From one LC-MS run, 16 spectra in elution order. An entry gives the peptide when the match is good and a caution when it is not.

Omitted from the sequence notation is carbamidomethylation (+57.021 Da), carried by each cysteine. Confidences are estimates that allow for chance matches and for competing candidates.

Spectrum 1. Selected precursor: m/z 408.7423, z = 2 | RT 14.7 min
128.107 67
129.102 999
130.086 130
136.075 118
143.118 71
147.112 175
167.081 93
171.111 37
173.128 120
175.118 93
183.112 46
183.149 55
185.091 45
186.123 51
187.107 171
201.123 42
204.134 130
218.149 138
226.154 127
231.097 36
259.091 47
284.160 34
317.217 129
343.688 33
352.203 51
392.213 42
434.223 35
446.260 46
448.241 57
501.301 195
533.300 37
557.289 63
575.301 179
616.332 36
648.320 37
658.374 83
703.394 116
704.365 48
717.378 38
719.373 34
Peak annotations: y1 147.112 | y2 204.134 | y3 317.217 | y4 446.260 | y5 575.301 | y6 703.394 | y6^2+ 352.203 | y1-H2O 129.102 | y1-NH3 130.086 | y2-H2O 186.123 | y2-NH3 187.107 | y5-H2O 557.289 | y6-NH3^2+ 343.688
ID: LKEEIGK
Probability correct: 60%
Also possible: LKEELGK (35%)
Mass alone cannot separate the I and L versions.

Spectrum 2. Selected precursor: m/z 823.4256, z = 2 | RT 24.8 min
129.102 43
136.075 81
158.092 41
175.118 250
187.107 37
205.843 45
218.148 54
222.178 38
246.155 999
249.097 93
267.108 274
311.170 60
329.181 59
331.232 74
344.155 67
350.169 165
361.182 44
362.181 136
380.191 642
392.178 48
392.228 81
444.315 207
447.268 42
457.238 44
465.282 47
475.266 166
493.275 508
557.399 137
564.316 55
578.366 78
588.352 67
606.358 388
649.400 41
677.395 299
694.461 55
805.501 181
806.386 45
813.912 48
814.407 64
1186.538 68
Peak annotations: no assignments
ID: no confident match

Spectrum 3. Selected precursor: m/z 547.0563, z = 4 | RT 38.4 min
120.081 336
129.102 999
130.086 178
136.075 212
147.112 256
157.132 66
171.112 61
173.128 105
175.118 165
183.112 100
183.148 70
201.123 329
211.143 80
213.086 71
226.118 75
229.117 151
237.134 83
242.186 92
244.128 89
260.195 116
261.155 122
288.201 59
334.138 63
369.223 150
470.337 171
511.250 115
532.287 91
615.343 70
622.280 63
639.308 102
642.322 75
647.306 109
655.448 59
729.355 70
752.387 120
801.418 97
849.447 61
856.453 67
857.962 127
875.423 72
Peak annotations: no assignments
ID: no confident match

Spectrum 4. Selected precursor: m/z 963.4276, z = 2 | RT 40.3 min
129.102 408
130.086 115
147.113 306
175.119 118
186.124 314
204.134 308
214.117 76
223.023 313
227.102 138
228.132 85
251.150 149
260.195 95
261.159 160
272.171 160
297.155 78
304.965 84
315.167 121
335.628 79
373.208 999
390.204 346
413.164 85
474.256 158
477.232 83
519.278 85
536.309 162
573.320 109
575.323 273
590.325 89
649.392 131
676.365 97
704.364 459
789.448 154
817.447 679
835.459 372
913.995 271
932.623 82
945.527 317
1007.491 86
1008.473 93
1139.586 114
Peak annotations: y1 147.113 | y2 261.159 | y3 390.204 | y4 477.232 | b2 186.124 | b3 315.167 | y1-H2O 129.102 | y1-NH3 130.086 | b3-H2O 297.155
ID: GKERDEAWSFDGASENK
Probability correct: 75%
Also possible: anything else (25%)

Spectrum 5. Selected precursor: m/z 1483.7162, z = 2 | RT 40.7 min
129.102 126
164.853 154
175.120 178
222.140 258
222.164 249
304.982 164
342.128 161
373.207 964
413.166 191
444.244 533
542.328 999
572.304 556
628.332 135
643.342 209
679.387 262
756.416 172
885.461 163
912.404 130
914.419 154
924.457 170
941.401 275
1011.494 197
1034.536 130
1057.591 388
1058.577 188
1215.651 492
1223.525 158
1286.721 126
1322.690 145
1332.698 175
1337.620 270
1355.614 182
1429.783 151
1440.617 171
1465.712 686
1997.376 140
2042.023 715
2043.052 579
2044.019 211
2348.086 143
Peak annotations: y3 373.207 | y4 444.244 | y6 572.304 | y7 643.342 | y8 756.416 | y9 885.461 | b8 912.404 | y1-H2O 129.102 | b27-NH3^2+ 1337.620
ID: KEHATCGQTGVDNVQSAQAVELAGAAPEK
Probability correct: 90%
Also possible: none close
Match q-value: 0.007
Residues whose order the peaks leave open: K1-Q8, T9-V20, G24-A25, P27-K29

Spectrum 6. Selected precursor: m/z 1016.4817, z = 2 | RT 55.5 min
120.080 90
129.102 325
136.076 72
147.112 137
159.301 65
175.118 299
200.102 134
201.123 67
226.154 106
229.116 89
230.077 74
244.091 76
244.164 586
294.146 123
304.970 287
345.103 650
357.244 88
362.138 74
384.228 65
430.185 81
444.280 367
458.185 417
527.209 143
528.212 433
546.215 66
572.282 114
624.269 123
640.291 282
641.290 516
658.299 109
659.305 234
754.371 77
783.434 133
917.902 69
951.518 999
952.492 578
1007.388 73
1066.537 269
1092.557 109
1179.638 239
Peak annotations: y1 147.112 | y2 244.164 | y8 783.434 | y10 951.518 | y11 1066.537 | y12 1179.638 | b2 200.102 | b4 430.185 | y1-H2O 129.102 | y2-H2O 226.154 | y4-H2O 384.228 | ETM internal 362.138 | imm. Y 136.076
ID: AQETMEYLDPAPVANTGPK
Probability correct: 90%
Also possible: none close
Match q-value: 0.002
Residues whose order the peaks leave open: A1-Q2, E3-T4, M5-Y7, P10-A11, P12-G17

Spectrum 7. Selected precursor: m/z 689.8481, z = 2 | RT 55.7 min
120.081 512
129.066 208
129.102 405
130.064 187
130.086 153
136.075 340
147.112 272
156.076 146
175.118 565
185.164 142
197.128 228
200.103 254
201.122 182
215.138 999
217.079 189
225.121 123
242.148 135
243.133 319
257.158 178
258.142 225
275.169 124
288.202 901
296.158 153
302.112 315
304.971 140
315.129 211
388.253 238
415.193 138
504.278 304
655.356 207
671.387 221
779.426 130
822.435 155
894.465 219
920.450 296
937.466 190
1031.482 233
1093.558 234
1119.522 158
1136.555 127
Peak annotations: no assignments
ID: unidentified

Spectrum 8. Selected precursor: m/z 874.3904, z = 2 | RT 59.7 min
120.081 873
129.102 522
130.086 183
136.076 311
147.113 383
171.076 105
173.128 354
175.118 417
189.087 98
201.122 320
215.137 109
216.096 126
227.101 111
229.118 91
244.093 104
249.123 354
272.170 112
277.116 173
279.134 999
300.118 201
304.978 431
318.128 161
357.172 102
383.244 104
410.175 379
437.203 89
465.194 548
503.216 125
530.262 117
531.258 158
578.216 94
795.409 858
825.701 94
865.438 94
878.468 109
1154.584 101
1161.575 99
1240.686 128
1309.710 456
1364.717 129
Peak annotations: no assignments
ID: none found

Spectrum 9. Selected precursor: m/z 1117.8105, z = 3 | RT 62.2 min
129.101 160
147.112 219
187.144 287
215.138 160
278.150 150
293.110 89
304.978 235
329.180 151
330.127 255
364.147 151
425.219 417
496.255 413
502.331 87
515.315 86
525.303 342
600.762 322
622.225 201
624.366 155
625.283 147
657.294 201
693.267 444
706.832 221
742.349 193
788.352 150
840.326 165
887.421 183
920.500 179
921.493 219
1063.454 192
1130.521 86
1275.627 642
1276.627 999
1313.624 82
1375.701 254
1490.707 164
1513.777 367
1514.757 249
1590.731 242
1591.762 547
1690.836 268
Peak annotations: no assignments
ID: unidentified

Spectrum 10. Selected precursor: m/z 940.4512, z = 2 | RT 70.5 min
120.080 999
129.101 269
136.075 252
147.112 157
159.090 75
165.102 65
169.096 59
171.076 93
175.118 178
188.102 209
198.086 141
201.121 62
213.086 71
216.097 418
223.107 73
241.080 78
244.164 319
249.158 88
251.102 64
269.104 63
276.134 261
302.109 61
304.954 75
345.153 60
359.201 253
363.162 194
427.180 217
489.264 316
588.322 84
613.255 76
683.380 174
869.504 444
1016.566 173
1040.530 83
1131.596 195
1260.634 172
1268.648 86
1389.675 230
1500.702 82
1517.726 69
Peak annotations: no assignments
ID: not identified

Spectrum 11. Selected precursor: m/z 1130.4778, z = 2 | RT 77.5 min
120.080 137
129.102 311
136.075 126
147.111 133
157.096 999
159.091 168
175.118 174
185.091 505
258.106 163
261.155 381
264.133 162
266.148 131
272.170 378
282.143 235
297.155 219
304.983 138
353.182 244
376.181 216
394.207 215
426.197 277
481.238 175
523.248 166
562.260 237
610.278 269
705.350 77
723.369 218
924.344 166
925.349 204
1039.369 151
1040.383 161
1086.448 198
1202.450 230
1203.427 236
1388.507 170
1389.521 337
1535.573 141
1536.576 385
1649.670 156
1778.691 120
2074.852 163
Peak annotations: no assignments
ID: no reliable match

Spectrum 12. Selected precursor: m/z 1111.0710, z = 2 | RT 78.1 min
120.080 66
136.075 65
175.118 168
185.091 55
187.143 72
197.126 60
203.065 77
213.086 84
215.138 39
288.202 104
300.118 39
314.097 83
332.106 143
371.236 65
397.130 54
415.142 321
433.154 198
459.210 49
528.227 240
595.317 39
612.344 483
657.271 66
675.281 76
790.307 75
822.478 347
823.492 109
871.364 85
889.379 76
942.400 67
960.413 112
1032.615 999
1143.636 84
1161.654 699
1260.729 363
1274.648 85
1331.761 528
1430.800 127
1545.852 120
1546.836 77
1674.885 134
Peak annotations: no assignments
ID: unassigned

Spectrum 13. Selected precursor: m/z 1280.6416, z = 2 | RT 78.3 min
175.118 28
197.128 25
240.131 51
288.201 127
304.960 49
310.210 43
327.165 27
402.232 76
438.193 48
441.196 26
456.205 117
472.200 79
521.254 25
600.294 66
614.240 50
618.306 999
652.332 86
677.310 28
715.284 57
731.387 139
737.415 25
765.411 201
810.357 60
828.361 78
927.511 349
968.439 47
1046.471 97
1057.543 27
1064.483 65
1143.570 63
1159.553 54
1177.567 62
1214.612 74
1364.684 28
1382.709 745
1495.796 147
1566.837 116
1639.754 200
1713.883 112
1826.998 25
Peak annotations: no assignments
ID: no reliable match

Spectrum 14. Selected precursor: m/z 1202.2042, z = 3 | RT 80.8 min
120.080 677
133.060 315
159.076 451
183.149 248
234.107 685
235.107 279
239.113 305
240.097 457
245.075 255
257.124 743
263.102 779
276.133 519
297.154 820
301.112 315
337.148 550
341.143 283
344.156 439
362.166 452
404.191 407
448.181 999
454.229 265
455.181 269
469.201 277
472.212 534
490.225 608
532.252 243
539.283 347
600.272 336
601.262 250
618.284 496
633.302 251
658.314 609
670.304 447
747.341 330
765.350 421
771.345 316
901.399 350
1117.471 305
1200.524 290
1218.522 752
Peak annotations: no assignments
ID: unidentified

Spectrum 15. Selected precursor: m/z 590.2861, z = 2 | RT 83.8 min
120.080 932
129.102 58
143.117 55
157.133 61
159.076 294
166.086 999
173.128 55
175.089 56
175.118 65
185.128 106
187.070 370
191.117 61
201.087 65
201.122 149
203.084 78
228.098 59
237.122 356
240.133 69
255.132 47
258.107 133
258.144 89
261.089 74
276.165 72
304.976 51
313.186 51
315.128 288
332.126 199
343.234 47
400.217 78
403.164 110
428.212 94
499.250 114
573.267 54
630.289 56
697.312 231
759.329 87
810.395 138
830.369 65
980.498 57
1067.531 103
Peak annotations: no assignments
ID: no reliable match

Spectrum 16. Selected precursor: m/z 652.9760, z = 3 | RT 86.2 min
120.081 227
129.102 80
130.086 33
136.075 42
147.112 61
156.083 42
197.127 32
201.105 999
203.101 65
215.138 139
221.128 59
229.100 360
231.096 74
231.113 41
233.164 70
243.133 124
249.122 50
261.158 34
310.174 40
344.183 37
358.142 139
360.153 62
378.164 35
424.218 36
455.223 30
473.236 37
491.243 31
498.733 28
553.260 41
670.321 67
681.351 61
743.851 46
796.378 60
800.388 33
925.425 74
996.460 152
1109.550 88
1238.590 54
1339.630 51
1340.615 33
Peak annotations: no assignments
ID: unidentified

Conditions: Derived from Mus musculus. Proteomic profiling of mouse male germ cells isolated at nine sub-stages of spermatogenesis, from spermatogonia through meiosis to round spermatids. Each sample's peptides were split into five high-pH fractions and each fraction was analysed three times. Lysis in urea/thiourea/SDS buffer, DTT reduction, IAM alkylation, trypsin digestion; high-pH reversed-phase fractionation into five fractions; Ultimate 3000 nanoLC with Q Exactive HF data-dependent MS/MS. Proteolytic enzyme: trypsin. MS2 spectra: HCD, acquired on Q Exactive HF.